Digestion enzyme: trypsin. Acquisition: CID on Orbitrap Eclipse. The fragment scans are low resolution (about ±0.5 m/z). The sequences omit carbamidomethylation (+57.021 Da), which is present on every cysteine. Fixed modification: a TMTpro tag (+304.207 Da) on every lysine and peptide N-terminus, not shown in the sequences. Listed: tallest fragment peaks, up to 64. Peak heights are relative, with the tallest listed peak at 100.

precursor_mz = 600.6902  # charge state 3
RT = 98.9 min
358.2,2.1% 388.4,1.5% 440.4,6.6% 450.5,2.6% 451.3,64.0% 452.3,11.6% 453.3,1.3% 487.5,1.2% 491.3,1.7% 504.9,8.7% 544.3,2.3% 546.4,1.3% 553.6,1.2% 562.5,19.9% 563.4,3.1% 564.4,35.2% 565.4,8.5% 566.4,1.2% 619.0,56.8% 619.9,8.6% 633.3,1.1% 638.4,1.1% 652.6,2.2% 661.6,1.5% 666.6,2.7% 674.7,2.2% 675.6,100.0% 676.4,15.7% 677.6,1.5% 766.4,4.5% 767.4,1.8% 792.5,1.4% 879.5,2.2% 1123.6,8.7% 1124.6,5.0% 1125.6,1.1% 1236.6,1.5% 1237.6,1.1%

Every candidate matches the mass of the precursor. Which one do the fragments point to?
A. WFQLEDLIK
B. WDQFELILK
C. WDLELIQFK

(A)

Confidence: firm
Peaks accounted for:
675.6,b8²⁺
451.3,y1
619.0,b7²⁺
564.4,y2
562.5,b6²⁺
452.3,y1 isotope
504.9,b5²⁺
1123.6,b6
565.4,y2 isotope
440.4,b4²⁺
1124.6,b6 isotope
766.4,b3
666.6,b8-H2O²⁺
879.5,b4
767.4,b3 isotope
491.3,b1
1236.6,b7
792.5,y4
1237.6,b7 isotope
638.4,b2